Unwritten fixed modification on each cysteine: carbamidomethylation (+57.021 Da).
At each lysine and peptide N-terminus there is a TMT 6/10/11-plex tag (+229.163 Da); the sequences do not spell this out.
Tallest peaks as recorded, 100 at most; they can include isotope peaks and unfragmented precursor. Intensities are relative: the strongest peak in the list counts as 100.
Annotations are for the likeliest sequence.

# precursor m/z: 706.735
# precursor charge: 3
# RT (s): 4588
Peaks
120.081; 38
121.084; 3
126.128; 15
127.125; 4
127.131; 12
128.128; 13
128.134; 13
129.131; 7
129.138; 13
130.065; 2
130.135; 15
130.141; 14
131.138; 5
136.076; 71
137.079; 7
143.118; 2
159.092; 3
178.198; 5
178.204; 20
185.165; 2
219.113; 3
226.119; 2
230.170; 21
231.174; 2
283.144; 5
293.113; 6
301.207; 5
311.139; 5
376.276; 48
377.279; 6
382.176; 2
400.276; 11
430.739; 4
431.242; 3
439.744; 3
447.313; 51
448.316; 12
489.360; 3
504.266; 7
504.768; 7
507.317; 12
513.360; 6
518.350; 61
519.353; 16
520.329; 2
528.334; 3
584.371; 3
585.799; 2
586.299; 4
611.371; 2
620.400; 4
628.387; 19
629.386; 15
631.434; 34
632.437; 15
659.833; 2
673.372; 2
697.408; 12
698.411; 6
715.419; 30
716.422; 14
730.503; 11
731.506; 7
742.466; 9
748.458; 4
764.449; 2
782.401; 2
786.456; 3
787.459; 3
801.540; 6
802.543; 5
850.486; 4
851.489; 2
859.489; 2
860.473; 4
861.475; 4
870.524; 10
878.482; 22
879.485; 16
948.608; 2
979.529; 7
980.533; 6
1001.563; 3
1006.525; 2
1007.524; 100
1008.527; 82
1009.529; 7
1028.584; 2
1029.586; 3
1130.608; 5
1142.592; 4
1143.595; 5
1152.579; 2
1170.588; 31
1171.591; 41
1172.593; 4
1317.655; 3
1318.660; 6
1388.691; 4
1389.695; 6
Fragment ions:
| m/z | ion |
|---|---|
| 120.081 | immonium F |
| 121.084 | immonium F M+1 |
| 126.128 | reporter ion |
| 127.125 | reporter ion |
| 127.131 | reporter ion |
| 128.128 | reporter ion |
| 128.134 | reporter ion |
| 129.131 | reporter ion |
| 129.138 | reporter ion |
| 130.135 | reporter ion |
| 130.141 | reporter ion |
| 131.138 | reporter ion |
| 136.076 | immonium Y |
| 137.079 | immonium Y M+1 |
| 219.113 | internal-FA |
| 230.170 | whole tag |
| 231.174 | whole tag M+1 |
| 283.144 | internal-YF-CO |
| 293.113 | internal-YE |
| 301.207 | b(1) |
| 311.139 | internal-YF |
| 376.276 | y(1) |
| 377.279 | y(1) M+1 |
| 382.176 | internal-YFA |
| 400.276 | b(2) |
| 447.313 | y(2) |
| 448.316 | y(2) M+1 |
| 513.360 | b(3) |
| 518.350 | y(3) |
| 519.353 | y(3) M+1 |
| 628.387 | b(4) |
| 629.386 | b(4) M+1 |
| 631.434 | y(4) |
| 632.437 | y(4) M+1 |
| 697.408 | b(5)-H2O |
| 698.411 | b(5)-H2O M+1 |
| 715.419 | b(5) |
| 716.422 | b(5) M+1 |
| 730.503 | y(5) |
| 731.506 | y(5) M+1 |
| 801.540 | y(6) |
| 802.543 | y(6) M+1 |
| 850.486 | a(6) |
| 851.489 | a(6) M+1 |
| 860.473 | b(6)-H2O |
| 861.475 | b(6)-H2O M+1 |
| 878.482 | b(6) |
| 879.485 | b(6) M+1 |
| 948.608 | y(7) |
| 979.529 | a(7) |
| 980.533 | a(7) M+1 |
| 1007.524 | b(7) |
| 1008.527 | b(7) M+1 |
| 1009.529 | b(7) M+2 |
| 1142.592 | a(8) |
| 1143.595 | a(8) M+1 |
| 1152.579 | b(8)-H2O |
| 1170.588 | b(8) |
| 1171.591 | b(8) M+1 |
| 1172.593 | b(8) M+2 |
| 1317.655 | b(9) |
| 1388.691 | b(10) |
| 1389.695 | b(10) M+1 |
Top candidate: AVLDSYEYFAVLAAK - confident, 99%
Modifications: only the fixed ones
Calculated mass: 2117.1814 Da
Cleavages seen: 14 of 14
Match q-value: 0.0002
Source protein: Small ribosomal subunit protein uS10m (Mrps10, Q80ZK0)
Organism: Mus musculus
Measured neutral mass: 2117.183 Da

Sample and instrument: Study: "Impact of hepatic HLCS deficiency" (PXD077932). Sample: Mus musculus. Sample details: run type: fraction series; material: liver; genotype: Hlcs floxed; time: 24 h fasted; tmt mix: eGFP-injected control and iCre-injected Hlcs liver knockout; fraction: 11. The protease here was trypsin. MS2 spectra: HCD, acquired on Orbitrap Fusion Lumos.